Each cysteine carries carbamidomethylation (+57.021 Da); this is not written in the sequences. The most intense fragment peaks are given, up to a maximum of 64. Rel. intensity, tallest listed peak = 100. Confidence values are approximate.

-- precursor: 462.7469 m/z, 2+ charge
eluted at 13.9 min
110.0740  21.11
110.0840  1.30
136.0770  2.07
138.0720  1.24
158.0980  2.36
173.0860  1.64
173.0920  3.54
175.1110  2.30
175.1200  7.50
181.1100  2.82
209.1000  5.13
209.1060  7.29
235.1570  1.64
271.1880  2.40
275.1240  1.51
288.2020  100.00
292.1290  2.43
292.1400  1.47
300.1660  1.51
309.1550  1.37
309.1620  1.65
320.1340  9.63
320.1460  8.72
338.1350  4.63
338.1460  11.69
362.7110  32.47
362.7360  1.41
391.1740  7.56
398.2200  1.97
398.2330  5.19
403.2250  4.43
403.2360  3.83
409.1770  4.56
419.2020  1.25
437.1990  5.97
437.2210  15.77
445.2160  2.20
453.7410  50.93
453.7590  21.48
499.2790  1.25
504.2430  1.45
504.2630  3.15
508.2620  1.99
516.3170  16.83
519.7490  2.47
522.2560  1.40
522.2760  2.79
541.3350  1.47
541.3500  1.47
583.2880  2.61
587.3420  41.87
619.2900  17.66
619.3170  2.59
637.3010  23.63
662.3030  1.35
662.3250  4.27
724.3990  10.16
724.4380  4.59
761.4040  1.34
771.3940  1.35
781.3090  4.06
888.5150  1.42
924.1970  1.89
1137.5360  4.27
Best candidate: EAHALDLR
Reliability: 99%
Alternative assignments: nothing close
PTMs: none | Mass error: -3.5 ppm | Matched intensity: 74% | Bond coverage: 7 of 7 | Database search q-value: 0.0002 | Observed mass: 923.479 Da
Fragment ions: imm. H 110.07, a(2)+ 173.09, y(1)+ 175.12, internal AH-CO 181.11, internal AH 209.11, y(2)+ 288.20, b(3)-H2O+ 320.13, b(3)+ 338.15, y(6)++ 362.71, b(4)-H2O+ 391.17, y(7)++ 398.23, y(3)+ 403.23, b(4)+ 409.18, prec-H2O++ 453.74, y(4)-NH3+ 499.28, b(5)-H2O+ 504.26, y(4)+ 516.32, b(5)+ 522.28, y(5)+ 587.34, b(6)-H2O+ 619.29, b(6)+ 637.30, y(6)+ 724.40

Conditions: The analysed material came from Streptomyces globisporus. Sample details: material: mycelium; setting: rhizosphere isolate of wild medicinal plants; medium: ISP-4 broth; time: 3 days growth; extract: intracellular proteins, tryptic digest. Protease for the digest: trypsin. The instrument used was TripleTOF 5600.